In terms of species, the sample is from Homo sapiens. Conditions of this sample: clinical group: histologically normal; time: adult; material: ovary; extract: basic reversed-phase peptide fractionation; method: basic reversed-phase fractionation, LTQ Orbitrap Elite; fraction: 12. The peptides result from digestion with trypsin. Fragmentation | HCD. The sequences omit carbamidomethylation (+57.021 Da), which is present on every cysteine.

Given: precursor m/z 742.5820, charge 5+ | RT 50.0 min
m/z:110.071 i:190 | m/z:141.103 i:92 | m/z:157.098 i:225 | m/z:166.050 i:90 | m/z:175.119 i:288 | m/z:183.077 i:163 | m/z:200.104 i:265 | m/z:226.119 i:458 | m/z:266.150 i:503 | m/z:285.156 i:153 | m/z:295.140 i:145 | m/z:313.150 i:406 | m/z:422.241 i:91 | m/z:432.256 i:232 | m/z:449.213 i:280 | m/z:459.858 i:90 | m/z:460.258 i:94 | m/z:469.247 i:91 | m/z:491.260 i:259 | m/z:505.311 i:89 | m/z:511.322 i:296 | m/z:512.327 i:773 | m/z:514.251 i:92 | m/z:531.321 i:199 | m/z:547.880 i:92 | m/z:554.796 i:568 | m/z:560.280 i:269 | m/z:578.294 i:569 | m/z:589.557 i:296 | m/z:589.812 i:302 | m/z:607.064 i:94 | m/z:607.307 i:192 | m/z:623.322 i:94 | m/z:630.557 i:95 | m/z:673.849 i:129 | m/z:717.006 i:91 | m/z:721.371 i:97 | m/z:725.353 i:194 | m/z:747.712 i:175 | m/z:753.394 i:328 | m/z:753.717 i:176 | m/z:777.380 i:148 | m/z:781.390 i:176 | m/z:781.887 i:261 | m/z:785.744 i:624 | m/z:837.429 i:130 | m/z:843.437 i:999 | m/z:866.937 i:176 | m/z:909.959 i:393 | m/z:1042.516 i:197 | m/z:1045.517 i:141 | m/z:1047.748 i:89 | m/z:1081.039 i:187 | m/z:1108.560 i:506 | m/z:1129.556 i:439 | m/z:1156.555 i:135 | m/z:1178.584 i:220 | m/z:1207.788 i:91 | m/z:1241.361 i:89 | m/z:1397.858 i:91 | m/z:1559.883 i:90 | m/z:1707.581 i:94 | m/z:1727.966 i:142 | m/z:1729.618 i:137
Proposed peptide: AQPPAPQSPPAPQSPPAGTLSGLSQTHPSQQHVGLSR (fairly high)
Modified residues: none | Formula: C160H254N50O52 | Precursor error: -0.9 ppm | Matched intensity: 50% | Cleavages seen: 16 of 36 | Protein match: Latent-transforming growth factor beta-binding protein 2 (LTBP2, Q14767) | Residues: 260-296 | Measured neutral mass: 3707.874 Da
Explained peaks:
m/z:110.071 i:190 id:immonium H | m/z:141.103 i:92 id:? | m/z:157.098 i:225 id:? | m/z:166.050 i:90 id:? | m/z:175.119 i:288 id:y1 | m/z:183.077 i:163 id:b2-NH3 | m/z:200.104 i:265 id:b2 | m/z:226.119 i:458 id:internal PAG | m/z:266.150 i:503 id:y7^3+ | m/z:285.156 i:153 id:? | m/z:295.140 i:145 id:internal PQS-H2O | m/z:313.150 i:406 id:internal PQS | m/z:422.241 i:91 id:? | m/z:432.256 i:232 id:y4 | m/z:449.213 i:280 id:? | m/z:459.858 i:90 id:? | m/z:460.258 i:94 id:? | m/z:469.247 i:91 id:? | m/z:491.260 i:259 id:internal PPAPQ | m/z:505.311 i:89 id:? | m/z:511.322 i:296 id:? | m/z:512.327 i:773 id:? | m/z:514.251 i:92 id:? | m/z:531.321 i:199 id:y5 | m/z:547.880 i:92 id:? | m/z:554.796 i:568 id:y10^2+ | m/z:560.280 i:269 id:? | m/z:578.294 i:569 id:internal PPAPQS | m/z:589.557 i:296 id:? | m/z:589.812 i:302 id:? | m/z:607.064 i:94 id:? | m/z:607.307 i:192 id:? | m/z:623.322 i:94 id:y11^2+ | m/z:630.557 i:95 id:? | m/z:673.849 i:129 id:y12^2+ | m/z:717.006 i:91 id:? | m/z:721.371 i:97 id:? | m/z:725.353 i:194 id:? | m/z:747.712 i:175 id:? | m/z:753.394 i:328 id:y22^3+ | m/z:753.717 i:176 id:? | m/z:777.380 i:148 id:b8 | m/z:781.390 i:176 id:y14^2+ | m/z:781.887 i:261 id:y14^2+ isotope | m/z:785.744 i:624 id:y23^3+ | m/z:837.429 i:130 id:? | m/z:843.437 i:999 id:? | m/z:866.937 i:176 id:? | m/z:909.959 i:393 id:y17^2+ | m/z:1042.516 i:197 id:b11 | m/z:1045.517 i:141 id:y20^2+ | m/z:1047.748 i:89 id:? | m/z:1081.039 i:187 id:y21^2+ | m/z:1108.560 i:506 id:y10 | m/z:1129.556 i:439 id:? | m/z:1156.555 i:135 id:? | m/z:1178.584 i:220 id:? | m/z:1207.788 i:91 id:? | m/z:1241.361 i:89 id:? | m/z:1397.858 i:91 id:? | m/z:1559.883 i:90 id:? | m/z:1707.581 i:94 id:? | m/z:1727.966 i:142 id:? | m/z:1729.618 i:137 id:?